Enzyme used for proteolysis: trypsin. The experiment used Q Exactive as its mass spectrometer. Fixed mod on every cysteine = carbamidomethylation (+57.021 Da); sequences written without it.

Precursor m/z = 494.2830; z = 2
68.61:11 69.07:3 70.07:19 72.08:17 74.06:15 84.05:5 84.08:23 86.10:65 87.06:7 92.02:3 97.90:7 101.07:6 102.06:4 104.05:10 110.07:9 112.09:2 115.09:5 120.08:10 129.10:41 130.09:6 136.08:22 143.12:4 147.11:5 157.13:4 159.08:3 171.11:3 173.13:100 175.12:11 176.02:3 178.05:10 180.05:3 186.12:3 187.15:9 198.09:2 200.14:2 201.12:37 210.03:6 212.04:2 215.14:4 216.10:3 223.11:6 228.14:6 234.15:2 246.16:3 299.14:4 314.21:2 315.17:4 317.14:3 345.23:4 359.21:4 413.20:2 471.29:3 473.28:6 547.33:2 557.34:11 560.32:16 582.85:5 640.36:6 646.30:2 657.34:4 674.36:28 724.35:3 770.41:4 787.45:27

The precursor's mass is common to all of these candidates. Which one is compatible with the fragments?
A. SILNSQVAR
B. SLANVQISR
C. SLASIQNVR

SILNSQVAR, labeled A. b and y ions matched in the spectrum: 9 for A, 3 for B and 3 for C.

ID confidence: 99%
Fragment ions:
72.08 → imm. V
84.05 → imm. Q-NH3
86.10 → imm. L/I
87.06 → imm. N
101.07 → imm. Q
112.09 → imm. R-NH3
143.12 → internal VA-CO
171.11 → internal VA
173.13 → a2
175.12 → y1
198.09 → internal SQ-H2O
200.14 → internal LN-CO
201.12 → b2
216.10 → internal SQ
228.14 → internal LN
246.16 → y2
314.21 → b3
315.17 → internal LNS
345.23 → y3
473.28 → y4
560.32 → y5
657.34 → y6-NH3
674.36 → y6
770.41 → y7-NH3
787.45 → y7